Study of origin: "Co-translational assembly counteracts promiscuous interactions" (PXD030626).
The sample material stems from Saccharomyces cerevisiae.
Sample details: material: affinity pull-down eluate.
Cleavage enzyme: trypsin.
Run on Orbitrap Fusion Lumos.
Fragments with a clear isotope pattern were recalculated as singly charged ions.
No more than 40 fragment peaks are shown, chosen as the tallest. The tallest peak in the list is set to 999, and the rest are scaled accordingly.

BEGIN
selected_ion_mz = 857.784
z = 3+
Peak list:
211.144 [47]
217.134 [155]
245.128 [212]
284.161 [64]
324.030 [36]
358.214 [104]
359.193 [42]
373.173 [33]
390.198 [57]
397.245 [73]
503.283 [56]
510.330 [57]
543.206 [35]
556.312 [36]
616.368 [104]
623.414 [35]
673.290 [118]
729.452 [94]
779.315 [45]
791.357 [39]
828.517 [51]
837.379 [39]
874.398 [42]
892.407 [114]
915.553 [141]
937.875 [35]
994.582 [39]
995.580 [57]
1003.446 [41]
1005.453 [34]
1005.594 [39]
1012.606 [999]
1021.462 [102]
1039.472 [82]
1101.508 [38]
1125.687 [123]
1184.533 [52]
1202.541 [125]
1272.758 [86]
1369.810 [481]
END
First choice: TTEGGDIFAFYPFLPSVLLLNEK
Confidence: confident
Modified residues: none
Monoisotopic mass: 2570.3308 Da
Cleavages seen: 12 of 22
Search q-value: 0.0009
Protein match: Nucleoporin NUP82 (NUP82, P40368)
Protein positions: 199-221
Observed mass: 2570.330 Da
Cleavage: one end was not made by the enzyme
Order taken from the database: T1-A9, N21-K23
Fragment matches: 390.198 is y3 +NEK, 503.283 is y4 +L, 616.368 is y5 +L, 729.452 is y6 +L, 828.517 is y7 +V, 915.553 is y8 +S, 1012.606 is y9 +P, 1125.687 is y10 +L, 1272.758 is y11 +F, 1369.810 is y12 +P, 892.407 is b9, 1039.472 is b10 +F, 1202.541 is b11 +Y, 373.173 is y3-NH3, 995.580 is y9-NH3, 543.206 is b6-H2O, 874.398 is b9-H2O, 1021.462 is b10-H2O, 1184.533 is b11-H2O, 211.144 is internal LP, 217.134 is internal PF-CO, 245.128 is internal PF, 284.161 is internal PSV, 358.214 is internal PFL, 397.245 is internal LPSV, 510.330 is internal PSVLL, 623.414 is internal PSVLLL